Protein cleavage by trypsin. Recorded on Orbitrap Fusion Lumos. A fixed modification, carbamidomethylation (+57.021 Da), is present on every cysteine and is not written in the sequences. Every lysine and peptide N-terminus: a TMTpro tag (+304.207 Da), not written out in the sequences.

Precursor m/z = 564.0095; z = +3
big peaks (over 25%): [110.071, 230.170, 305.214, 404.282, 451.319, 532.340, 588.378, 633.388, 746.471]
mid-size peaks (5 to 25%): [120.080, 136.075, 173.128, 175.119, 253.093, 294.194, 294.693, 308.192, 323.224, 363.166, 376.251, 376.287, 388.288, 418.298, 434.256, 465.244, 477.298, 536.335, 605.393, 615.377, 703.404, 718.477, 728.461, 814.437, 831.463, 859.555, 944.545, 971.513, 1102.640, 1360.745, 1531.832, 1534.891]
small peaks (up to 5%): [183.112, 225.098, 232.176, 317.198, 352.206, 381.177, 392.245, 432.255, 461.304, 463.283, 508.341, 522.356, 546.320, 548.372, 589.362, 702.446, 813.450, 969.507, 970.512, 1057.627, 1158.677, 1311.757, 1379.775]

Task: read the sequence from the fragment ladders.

The precursor m/z of 564.0095 at charge 3+ translates to a neutral mass of 1689.007 Da.

Reading the y ions from the C-terminus, with water plus a proton (19.018) as the start:
y1 451.319: +432.301 = K(+304.21)
y2 588.378: +137.059 = H
y3 703.404: +115.026 = D
y4 831.463: +128.059 = Q
y5 944.545: +113.082 = L/I
y6 1057.627: +113.082 = L/I
y7 1158.677: +101.050 = T
Last y ion to MH+: 531.34 = tentatively A + R, or L/I + N, or Q + V, after taking off the terminal +304.21, order unknown

b ions, from the N-terminus, starting at a proton (1.007):
b1 404.282: +403.275 = V with the terminal +304.21
b2 532.340: +128.058 = Q
b3 633.388: +101.048 = T
b4 746.471: +113.083 = L/I
b5 859.555: +113.084 = L/I
b7 1102.640: +243.085 = tentatively D + Q, or E + N, or G + W, order unknown
(MH+ - H2O) less the final b ion: 569.36 = tentatively H + K(+304.21), order unknown

The sequence assigned to this spectrum is VQTLLQDHK, and its computed mass is 1689.007 Da. Telling L from I takes more than these masses.

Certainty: 0.99
Annotation:
y1: 451.319
b3: 633.388
b2: 532.340
b1: 404.282
b4: 746.471
whole tag: 305.214
imm H: 110.071
y2: 588.378
b3-18: 615.377
y2(2+): 294.693
y3: 703.404
b5: 859.555
y4-17: 814.437
y5: 944.545
b4-18: 728.461
b7: 1102.640
y4: 831.463
a3: 605.393
a1: 376.287
a4: 718.477
int(DH): 253.093
y4-18: 813.450
y7: 1158.677
y6: 1057.627
y3(2+): 352.206
int(DH-28): 225.098